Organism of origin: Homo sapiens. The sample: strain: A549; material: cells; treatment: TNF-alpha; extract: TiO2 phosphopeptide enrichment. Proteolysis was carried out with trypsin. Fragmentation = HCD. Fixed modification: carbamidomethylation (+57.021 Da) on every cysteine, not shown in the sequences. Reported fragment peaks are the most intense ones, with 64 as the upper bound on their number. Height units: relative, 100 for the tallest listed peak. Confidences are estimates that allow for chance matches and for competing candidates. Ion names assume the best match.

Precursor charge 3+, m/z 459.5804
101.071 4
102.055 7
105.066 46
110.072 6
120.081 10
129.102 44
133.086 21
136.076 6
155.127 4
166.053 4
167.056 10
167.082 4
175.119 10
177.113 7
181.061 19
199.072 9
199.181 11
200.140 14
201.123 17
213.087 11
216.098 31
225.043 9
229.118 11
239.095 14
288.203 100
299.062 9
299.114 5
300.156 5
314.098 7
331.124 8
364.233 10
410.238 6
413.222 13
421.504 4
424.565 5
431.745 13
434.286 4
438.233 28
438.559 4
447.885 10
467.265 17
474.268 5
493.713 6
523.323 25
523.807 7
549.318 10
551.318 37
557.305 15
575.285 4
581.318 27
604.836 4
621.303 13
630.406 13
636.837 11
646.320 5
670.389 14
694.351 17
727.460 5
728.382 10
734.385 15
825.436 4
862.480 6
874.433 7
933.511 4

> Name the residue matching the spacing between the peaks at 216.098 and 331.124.
A gap of 115.026 fits aspartate (D), residue mass 115.027.

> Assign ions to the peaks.
- 175.119: y1
- 288.203: y2
- 474.268: y4
- 621.303: y5
- 734.385: y6
- 862.480: y7
- 431.745: y7++
- 933.511: y8
- 467.265: y8++
- 523.807: y9++
- 581.318: y10++
- 216.098: b2
- 331.124: b3
- 557.305: y5-CH4SO
- 670.389: y6-CH4SO
- 549.318: y10-CH4SO++
- 636.837: y11-NH3++
- 199.072: b2-NH3
- 314.098: b3-NH3
- 300.156: internal DLA
- 101.071: Imm-Q

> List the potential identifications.
SQDLAKIM(ox)ADIR - 0.99